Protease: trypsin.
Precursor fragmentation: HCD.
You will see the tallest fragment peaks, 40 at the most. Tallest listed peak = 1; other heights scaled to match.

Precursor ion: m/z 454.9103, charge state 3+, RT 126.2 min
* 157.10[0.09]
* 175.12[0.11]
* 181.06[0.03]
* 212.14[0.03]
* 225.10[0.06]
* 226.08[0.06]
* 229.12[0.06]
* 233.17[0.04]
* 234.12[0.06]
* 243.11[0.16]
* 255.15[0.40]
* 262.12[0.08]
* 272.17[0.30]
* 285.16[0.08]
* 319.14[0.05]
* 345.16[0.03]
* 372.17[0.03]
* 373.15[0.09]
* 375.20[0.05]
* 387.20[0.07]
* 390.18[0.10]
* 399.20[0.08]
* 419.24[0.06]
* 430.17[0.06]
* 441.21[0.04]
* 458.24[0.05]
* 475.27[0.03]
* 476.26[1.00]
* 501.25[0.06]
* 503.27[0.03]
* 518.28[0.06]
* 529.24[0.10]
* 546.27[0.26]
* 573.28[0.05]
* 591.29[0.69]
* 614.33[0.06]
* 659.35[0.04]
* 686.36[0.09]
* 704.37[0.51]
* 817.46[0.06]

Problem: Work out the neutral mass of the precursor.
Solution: Taking the proton mass 1.00728 off the m/z and then multiplying by 3 gives 1361.709 Da.

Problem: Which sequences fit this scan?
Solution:
- GVQNFILDGFPR (0.99)

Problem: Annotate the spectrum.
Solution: 157.10 -> b2 | 175.12 -> y1 | 229.12 -> internal LD | 234.12 -> internal NF-CO | 243.11 -> internal QN | 255.15 -> y2-NH3 | 262.12 -> internal NF | 272.17 -> y2 | 285.16 -> b3 | 375.20 -> internal NFI | 390.18 -> internal QNF | 399.20 -> b4 | 419.24 -> y3 | 476.26 -> y4 | 518.28 -> a5 | 529.24 -> b5-NH3 | 546.27 -> b5 | 573.28 -> y5-H2O | 591.29 -> y5 | 659.35 -> b6 | 686.36 -> y6-H2O | 704.37 -> y6 | 817.46 -> y7

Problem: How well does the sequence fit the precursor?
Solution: The calculated m/z comes out at 454.9103, for an error of -0.1 ppm.

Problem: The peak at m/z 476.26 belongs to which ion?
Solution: m/z 476.26 is due to y4, that is, the last 4 residues (GFPR), charge 1+.

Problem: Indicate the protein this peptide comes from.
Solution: Adenylate kinase (adk, P61115, Bdellovibrio bacteriovorus), residues 75 to 86.

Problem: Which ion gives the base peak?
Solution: Peak m/z 476.26 -> y4: the last 4 residues (GFPR), charge 1+.